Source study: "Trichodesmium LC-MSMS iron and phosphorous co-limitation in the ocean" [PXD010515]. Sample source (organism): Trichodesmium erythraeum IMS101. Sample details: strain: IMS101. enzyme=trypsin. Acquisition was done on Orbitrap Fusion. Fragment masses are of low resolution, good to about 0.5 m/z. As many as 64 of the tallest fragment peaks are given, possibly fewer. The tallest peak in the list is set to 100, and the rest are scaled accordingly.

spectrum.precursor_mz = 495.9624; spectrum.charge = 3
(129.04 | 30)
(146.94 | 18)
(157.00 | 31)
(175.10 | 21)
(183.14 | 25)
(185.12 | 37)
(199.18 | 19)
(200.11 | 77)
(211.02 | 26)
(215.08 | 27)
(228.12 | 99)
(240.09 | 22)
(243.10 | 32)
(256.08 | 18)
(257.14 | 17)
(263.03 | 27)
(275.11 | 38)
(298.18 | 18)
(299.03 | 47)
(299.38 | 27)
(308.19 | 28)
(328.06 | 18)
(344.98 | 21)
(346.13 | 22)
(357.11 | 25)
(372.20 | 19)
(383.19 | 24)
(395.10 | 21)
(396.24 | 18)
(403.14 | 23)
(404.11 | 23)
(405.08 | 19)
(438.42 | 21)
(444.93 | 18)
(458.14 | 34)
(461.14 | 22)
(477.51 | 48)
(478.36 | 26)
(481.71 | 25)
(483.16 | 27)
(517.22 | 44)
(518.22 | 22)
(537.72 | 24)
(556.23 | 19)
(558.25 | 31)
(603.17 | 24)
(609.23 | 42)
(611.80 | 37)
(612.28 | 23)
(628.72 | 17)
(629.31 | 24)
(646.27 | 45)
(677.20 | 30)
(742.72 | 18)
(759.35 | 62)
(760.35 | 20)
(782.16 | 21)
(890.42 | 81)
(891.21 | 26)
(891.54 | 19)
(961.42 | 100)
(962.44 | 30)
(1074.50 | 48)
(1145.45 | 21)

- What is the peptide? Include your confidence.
  INLALAMLEIEKK - very strong, 99%

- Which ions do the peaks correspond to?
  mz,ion
146.94,y1
275.11,y2
404.11,y3
517.22,y4
646.27,y5
759.35,y6
890.42,y7
961.42,y8
481.71,y8++
1074.50,y9
537.72,y9++
1145.45,y10
458.14,y12+++
228.12,b2
299.03,b6++
129.04,y1-H2O
211.02,b2-NH3
395.10,b4-NH3
200.11,a2
760.35,y6 isotope
962.44,y8 isotope